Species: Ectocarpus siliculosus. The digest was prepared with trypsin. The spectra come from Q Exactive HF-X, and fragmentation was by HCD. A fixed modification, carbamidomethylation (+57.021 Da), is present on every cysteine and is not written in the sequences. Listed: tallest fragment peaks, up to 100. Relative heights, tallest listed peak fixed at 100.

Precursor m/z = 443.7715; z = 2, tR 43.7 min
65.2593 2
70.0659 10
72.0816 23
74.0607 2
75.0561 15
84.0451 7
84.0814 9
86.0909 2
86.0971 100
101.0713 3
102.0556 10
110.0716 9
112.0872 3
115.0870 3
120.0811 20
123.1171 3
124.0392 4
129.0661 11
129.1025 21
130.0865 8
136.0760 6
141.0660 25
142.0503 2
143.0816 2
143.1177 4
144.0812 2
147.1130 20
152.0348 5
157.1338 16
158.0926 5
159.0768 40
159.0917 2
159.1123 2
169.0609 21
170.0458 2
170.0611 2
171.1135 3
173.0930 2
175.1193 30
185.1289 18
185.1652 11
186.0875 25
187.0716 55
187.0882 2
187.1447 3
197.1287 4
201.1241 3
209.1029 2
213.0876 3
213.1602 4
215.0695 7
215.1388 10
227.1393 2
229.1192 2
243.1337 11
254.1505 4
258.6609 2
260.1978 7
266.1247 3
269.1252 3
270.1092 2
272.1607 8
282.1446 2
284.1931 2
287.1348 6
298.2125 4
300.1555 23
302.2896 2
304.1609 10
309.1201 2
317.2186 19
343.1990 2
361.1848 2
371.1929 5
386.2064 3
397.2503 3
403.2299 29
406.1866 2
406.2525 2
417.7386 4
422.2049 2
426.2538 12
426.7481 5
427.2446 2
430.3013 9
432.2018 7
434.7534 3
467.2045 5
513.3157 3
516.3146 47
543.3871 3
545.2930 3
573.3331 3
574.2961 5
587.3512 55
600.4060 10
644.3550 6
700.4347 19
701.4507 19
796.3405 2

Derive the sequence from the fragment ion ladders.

The precursor has m/z 443.7715 and charge 2+, which gives a neutral mass of 885.528 Da.

y series, C-terminal end first, starting from the mass of water plus a proton (19.018):
y1 147.1130: +128.0952 = K
y2 260.1978: +113.0848 = L/I
y3 317.2186: +57.0208 = G
y4 430.3013: +113.0827 = L/I
y5 543.3871: +113.0858 = L/I
y6 600.4060: +57.0189 = G
y7 701.4507: +101.0447 = T
From the final y ion to the full peptide (MH+): 185.09 = a gap that may be A + N, or G + Q (this step gives no order)

For the b series, read from the N-terminus and start from a proton (1.007):
b2 186.0875: +185.0802 = a gap that may be A + N, or G + Q (this step gives no order)
b3 287.1348: +101.0473 = T

Putting the steps together: [185.0802 Da]TGLLGLK. This is not a full sequence. Any L could be I.

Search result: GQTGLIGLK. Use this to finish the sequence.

The gap of 185.0802 is GQ, calculated 185.080.
Whole peptide: calculated 885.528 Da, measured 885.528.

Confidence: very strong, 99%
Fragment ions:
m/z 74.0607: immonium T
m/z 84.0451: immonium Q-NH3
m/z 84.0814: immonium K-NH3
m/z 86.0971: immonium L/I
m/z 101.0713: immonium Q
m/z 129.1025: y1-H2O
m/z 130.0865: y1-NH3
m/z 147.1130: y1
m/z 158.0926: a2
m/z 169.0609: b2-NH3
m/z 186.0875: b2
m/z 254.1505: TGL-H2O internal
m/z 260.1978: y2
m/z 269.1252: b3-H2O
m/z 270.1092: b3-NH3
m/z 272.1607: TGL internal
m/z 287.1348: b3
m/z 317.2186: y3
m/z 406.2525: y8-H2O++
m/z 430.3013: y4
m/z 543.3871: y5
m/z 600.4060: y6
m/z 701.4507: y7